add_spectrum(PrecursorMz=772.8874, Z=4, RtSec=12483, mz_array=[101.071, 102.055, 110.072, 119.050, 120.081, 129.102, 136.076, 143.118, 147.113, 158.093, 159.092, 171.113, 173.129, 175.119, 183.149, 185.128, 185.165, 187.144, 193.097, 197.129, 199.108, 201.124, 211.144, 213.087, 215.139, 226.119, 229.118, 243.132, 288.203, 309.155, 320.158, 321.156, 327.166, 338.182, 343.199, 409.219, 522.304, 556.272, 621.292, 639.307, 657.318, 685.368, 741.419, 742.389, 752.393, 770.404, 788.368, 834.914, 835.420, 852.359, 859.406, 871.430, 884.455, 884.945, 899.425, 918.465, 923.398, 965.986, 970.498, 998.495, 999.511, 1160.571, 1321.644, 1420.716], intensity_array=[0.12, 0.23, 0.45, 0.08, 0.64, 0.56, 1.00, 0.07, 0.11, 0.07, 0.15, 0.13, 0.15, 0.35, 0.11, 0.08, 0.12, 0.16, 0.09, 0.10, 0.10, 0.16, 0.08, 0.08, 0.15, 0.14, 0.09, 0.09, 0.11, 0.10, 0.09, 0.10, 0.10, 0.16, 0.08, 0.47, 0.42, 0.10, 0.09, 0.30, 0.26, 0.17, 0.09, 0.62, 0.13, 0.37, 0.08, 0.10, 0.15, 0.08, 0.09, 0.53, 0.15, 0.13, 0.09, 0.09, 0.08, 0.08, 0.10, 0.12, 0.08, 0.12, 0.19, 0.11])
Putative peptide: KDSPQTIPTYTDALHVYSTVEGYIAYR (very high)
PTMs: none | Error: +0.5 ppm | Intensity explained: 73% | Cleavages seen: 14 of 26 | Stretches of unproven order: K1-Q5, P8-H15, S18-T19
Annotation:
101.071	Q immonium
102.055	E immonium
110.072	H immonium
136.076	Y immonium
158.093	y1-17
171.113	internal PT-28
173.129	internal TV-28
175.119	y1
183.149	internal IP-28
185.128	internal AL
187.144	internal TI-28
197.129	internal TI-18
199.108	internal PT
201.124	internal TV
211.144	internal IP
215.139	internal TI
226.119	b2-18
229.118	internal VE
309.155	internal PQT-18
320.158	b6-18^2
321.156	y2-17
327.166	internal PQT
338.182	y2
343.199	internal QTI
409.219	y3
522.304	y4
556.272	b5
639.307	b6-18
657.318	b6
685.368	y5
742.389	y6
752.393	b7-18
770.404	b7
834.914	b15^2
835.420	b15^2 M+1
871.430	y7
884.455	b16^2
965.986	b17^2
970.498	y8
1321.644	y11
1420.716	y12

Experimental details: The sample originates from Homo sapiens. Recorded for this sample: material: peripheral blood mononuclear cells; treatment: inflammatory stimulation plus dexamethasone; extract: cytoplasmic proteins. The fragmentation method was HCD.